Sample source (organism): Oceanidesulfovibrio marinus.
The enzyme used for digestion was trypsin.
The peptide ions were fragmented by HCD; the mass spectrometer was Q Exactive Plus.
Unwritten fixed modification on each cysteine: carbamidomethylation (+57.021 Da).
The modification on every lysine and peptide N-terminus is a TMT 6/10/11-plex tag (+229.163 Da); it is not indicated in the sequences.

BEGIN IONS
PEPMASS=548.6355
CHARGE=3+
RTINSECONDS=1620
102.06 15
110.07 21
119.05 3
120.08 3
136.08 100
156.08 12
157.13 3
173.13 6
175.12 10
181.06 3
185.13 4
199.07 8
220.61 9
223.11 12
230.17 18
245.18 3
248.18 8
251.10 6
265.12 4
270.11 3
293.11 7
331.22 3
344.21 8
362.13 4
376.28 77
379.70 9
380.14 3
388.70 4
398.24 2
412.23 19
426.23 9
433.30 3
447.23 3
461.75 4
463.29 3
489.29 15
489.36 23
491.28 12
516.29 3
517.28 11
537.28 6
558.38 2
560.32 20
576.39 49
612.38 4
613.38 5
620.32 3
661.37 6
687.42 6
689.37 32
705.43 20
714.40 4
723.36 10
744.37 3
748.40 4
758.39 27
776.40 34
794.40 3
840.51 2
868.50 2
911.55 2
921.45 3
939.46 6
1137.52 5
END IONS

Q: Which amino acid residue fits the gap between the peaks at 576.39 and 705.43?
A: That is a gap of 129.04, so it matches glutamate (E) (residue mass 129.04).

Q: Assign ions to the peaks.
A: 376.28 -> y1 +K, 489.36 -> y2 +L, 245.18 -> y2 2+, 576.39 -> y3 +S, 705.43 -> y4 +E, 868.50 -> y5 +Y, 331.22 -> b1 +T, 489.29 -> b3 +SA, 560.32 -> b4 +A, 689.37 -> b5 +E, 776.40 -> b6 +S, 939.46 -> b7 +Y, 558.38 -> y3-H2O, 687.42 -> y4-H2O, 344.21 -> y4-H2O 2+, 758.39 -> b6-H2O, 921.45 -> b7-H2O, 1137.52 -> b9-H2O, 661.37 -> a5, 748.40 -> a6, 223.11 -> internal SY-CO, 251.10 -> internal SY, 265.12 -> internal YE-CO, 293.11 -> internal YE, 362.13 -> internal ESY-H2O, 380.14 -> internal ESY, 102.06 -> immonium E, 136.08 -> immonium Y, 230.17 -> intact tag

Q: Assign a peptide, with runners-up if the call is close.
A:
* TSAAESYESLK (confident)

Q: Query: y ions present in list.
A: y1, y2, y3, y4 and y5.